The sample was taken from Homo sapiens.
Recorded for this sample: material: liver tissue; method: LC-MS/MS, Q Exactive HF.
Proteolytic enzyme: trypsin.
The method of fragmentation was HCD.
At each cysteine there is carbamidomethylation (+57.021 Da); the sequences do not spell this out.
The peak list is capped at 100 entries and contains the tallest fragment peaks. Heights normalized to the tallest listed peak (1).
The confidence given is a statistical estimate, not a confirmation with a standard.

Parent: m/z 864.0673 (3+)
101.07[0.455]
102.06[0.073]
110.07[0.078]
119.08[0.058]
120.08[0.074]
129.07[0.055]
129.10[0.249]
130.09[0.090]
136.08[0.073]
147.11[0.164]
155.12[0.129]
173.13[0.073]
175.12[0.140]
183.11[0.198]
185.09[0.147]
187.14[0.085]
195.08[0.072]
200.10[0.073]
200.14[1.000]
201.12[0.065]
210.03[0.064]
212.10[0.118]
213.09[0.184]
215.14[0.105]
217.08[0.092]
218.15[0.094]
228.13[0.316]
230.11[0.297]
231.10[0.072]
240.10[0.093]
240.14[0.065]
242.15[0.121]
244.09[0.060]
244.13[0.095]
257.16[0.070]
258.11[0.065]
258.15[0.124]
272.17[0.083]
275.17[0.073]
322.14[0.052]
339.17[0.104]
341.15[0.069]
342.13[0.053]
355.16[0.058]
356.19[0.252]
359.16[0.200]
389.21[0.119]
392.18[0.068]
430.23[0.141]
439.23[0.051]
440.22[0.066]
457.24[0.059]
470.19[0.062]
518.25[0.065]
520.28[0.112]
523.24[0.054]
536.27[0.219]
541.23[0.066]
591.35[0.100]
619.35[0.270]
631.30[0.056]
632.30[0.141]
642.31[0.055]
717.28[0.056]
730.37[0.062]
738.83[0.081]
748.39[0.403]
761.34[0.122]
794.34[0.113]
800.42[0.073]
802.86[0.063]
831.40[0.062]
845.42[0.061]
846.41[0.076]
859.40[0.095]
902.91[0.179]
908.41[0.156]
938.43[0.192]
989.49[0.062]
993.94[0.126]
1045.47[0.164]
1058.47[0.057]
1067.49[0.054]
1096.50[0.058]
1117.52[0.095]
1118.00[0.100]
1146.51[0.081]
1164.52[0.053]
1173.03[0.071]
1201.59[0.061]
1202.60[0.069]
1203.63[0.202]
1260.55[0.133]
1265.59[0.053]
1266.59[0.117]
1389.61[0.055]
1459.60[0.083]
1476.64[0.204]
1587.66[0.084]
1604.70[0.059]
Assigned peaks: 147.11: y(1) | 275.17: y(2) | 389.21: y(3) | 518.25: y(4) | 632.30: y(5) | 761.34: y(6) | 908.41: y(7) | 1045.47: y(8) | 523.24: y(8)++ | 1146.51: y(9) | 1260.55: y(10) | 1389.61: y(11) | 1476.64: y(12) | 738.83: y(12)++ | 1604.70: y(13) | 802.86: y(13)++ | 859.40: y(14)++ | 902.91: y(15)++ | 938.43: y(16)++ | 1117.52: y(19)++ | 228.13: b(2) | 356.19: b(3) | 457.24: b(4) | 129.10: y(1)-H2O | 130.09: y(1)-NH3 | 257.16: y(2)-H2O | 258.15: y(2)-NH3 | 1459.60: y(12)-NH3 | 1587.66: y(13)-NH3 | 794.34: y(13)-NH3++ | 993.94: y(17)-NH3++ | 1058.47: y(18)-NH3++ | 1173.03: y(20)-NH3++ | 339.17: b(3)-NH3 | 439.23: b(4)-H2O | 440.22: b(4)-NH3 | 200.14: a(2) | 173.13: internal-SL-CO | 183.11: internal-SL-H2O | 200.10: internal-QA | 201.12: internal-SL | 212.10: internal-QT-H2O | 213.09: internal-TE-H2O | 217.08: internal-SE | 230.11: internal-QT | 231.10: internal-TE | 240.10: internal-EQ-H2O | 242.15: internal-LQ | 244.09: internal-EN | 258.11: internal-EQ | 341.15: internal-QTE-H2O | 359.16: internal-QTE | 101.07: immonium Q | 102.06: immonium E | 110.07: immonium H | 120.08: immonium F
Top hit: NLQTEQASLQSENTHFENENQK as its M+1 isotope
How sure: 90%
Modifications: none
Molecular formula: C106H165N33O43
Calculated monoisotopic mass: 2588.1739 Da
Intensity explained: 65%
Protein: Melanoma inhibitory activity protein 2 (MIA2, Q96PC5)
Location: 964-985
Species: Homo sapiens
Order not shown by the fragments: N1-L2, E5-Q6